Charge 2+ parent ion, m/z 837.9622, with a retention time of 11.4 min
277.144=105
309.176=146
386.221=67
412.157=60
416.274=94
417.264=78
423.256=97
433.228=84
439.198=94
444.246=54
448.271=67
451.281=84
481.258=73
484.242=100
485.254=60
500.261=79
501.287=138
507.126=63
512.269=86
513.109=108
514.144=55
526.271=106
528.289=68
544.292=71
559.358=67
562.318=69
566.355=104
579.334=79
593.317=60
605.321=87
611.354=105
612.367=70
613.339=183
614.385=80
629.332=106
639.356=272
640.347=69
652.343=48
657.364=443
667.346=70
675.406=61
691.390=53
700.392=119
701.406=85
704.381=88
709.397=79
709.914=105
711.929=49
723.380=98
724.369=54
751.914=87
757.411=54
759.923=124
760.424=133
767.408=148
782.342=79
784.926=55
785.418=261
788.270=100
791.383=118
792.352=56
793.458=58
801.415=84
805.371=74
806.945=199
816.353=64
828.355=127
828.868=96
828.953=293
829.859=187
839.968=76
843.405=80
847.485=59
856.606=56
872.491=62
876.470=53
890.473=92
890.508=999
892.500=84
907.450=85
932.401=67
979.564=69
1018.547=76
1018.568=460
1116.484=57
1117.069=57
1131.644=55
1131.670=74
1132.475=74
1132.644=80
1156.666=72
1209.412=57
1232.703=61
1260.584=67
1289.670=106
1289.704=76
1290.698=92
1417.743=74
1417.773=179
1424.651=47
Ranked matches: {"(cam)-VTQGTLQPTLYQIR": "75%"}
Precursor neutral mass: 1673.910 Da
Peak annotations:
m/z 526.271: b5-18
m/z 579.334: y4
m/z 639.356: b6-18
m/z 657.364: b6
m/z 700.392: y12-18(2+)
m/z 709.397: y12(2+)
m/z 759.923: y13(2+)
m/z 760.424: y13(2+) 13C
m/z 767.408: b7-18
m/z 785.418: b7
m/z 793.458: y6
m/z 828.953: precursor-18(2+)
m/z 872.491: y7-18
m/z 890.508: y7
m/z 1018.568: y8
m/z 1131.644: y9
m/z 1232.703: y10
m/z 1289.704: y11
m/z 1290.698: y11 13C
m/z 1417.773: y12

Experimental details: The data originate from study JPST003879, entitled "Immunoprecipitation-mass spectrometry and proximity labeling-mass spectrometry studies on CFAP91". Sample species: Mus musculus. The sample: method: nanoLC-MS/MS, timsTOF Pro. Proteins were digested with trypsin.